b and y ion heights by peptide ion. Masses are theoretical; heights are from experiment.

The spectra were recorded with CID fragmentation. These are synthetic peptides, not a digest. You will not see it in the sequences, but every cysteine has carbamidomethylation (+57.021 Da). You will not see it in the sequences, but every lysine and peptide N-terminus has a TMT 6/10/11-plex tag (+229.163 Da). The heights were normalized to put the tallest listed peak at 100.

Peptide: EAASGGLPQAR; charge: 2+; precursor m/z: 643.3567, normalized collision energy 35
246.156 2 y2
359.213 37 b1
430.250 30 b2
471.267 24 y4
501.287 26 b3
584.352 5 y5
588.319 16 b4
645.341 1 b5
698.394 21 y7
702.362 46 b6
785.426 37 y8
815.446 100 b7
856.464 36 y9
912.499 1 b8
927.501 60 y10
1040.557 12 b9
1111.594 14 b10

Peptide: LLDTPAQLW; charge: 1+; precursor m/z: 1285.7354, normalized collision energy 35
456.338 10 b2
571.365 95 b3
614.330 6 y5
672.413 60 b4
715.377 5 y6
769.466 4 b5
840.503 21 b6
943.488 2 y8
968.561 89 b7
1081.646 100 b8

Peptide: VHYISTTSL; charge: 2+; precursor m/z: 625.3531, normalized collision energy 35
219.134 10 y2
320.182 14 y3
329.239 10 b1
371.726 14 b4^2
421.229 7 y4
466.298 76 b2
508.261 100 y5
516.290 66 b7^2
559.806 72 b8^2
629.361 24 b3
742.445 100 b4
784.409 3 y7
829.477 24 b5
930.525 14 b6